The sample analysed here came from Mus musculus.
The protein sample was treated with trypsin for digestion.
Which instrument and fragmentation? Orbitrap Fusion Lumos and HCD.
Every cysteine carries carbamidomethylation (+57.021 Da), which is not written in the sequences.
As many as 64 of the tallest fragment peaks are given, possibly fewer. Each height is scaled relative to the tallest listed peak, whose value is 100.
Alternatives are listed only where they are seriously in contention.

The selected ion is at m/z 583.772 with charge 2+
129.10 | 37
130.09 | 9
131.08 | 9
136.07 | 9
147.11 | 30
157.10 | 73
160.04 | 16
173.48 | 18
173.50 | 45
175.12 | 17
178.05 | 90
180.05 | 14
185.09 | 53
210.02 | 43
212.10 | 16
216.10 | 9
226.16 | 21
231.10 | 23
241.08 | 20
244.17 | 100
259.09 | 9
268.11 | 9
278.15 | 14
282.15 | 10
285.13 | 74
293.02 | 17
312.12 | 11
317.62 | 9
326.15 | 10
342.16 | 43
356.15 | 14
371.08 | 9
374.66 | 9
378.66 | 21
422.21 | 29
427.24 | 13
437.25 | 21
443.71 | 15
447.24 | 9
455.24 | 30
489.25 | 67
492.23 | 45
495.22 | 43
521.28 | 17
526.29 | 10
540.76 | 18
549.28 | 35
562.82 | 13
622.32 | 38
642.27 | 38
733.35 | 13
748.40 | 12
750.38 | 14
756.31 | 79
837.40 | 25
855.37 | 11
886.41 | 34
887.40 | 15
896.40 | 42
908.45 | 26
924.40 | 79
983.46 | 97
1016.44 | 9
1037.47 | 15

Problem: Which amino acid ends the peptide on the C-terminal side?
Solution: K (lysine).

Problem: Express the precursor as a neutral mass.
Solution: 1165.529 Da; that is (m/z − 1.00728) times 2.

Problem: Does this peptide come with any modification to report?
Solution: No, nothing to report.

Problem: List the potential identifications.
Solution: EEASQTVGSMK
Estimated probability: 99%

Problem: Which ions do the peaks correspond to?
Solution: {"y1": 147.11, "y2": 278.15, "y4": 422.21, "y5": 521.28, "y6": 622.32, "y7": 750.38, "y8": 837.40, "y9": 908.45, "y10": 1037.47, "b2": 259.09, "y1-H2O": 129.10, "y1-NH3": 130.09, "y7-NH3": 733.35, "b2-H2O": 241.08, "b3-H2O": 312.12, "a2": 231.10}
Probably co-isolated: SPPPNADPNMK/2 at m/z 584.28, with b2 185.09, b3 282.15, y4 489.25, y8 886.41, y9 983.46